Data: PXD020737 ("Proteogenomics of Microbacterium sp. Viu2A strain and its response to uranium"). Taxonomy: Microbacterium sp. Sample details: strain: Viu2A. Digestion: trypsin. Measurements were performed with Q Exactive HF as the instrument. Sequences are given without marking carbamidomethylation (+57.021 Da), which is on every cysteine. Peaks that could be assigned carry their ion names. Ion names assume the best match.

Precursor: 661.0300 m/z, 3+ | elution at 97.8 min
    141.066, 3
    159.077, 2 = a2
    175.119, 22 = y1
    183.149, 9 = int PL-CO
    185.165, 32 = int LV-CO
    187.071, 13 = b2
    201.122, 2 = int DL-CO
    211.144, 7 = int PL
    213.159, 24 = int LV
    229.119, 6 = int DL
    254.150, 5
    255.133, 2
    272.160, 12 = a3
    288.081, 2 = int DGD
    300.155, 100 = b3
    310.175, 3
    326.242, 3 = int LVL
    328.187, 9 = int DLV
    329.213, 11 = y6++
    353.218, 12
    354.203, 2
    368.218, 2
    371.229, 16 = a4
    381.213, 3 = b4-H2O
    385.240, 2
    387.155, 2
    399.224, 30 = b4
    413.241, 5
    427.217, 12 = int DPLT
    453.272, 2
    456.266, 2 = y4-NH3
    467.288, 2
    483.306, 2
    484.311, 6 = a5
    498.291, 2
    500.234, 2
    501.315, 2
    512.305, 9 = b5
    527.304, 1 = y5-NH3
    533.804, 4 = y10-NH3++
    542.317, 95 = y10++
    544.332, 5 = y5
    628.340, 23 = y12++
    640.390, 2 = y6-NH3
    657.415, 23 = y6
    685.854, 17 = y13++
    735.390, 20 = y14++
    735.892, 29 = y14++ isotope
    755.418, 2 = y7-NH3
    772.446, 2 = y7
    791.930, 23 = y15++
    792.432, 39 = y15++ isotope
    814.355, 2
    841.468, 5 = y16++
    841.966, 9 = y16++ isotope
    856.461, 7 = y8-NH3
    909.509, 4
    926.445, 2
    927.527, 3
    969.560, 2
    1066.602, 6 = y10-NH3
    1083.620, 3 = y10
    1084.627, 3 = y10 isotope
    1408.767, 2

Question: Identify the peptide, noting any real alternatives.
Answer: {"ADLVLVDGDPLTDIAAARR": "firm"}

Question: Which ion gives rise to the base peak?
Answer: m/z: 300.155 | Ion: b3 | Description: the first 3 residues (ADL), charge 1+

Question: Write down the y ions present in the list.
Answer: y1, y5, y6, y7, y10, y12, y13, y14, y15 and y16.

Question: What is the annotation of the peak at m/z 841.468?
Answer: That peak, m/z 841.468, is y16++: the last 16 residues (VLVDGDPLTDIAAARR), charge 2+.

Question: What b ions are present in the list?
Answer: b2, b3, b4 and b5.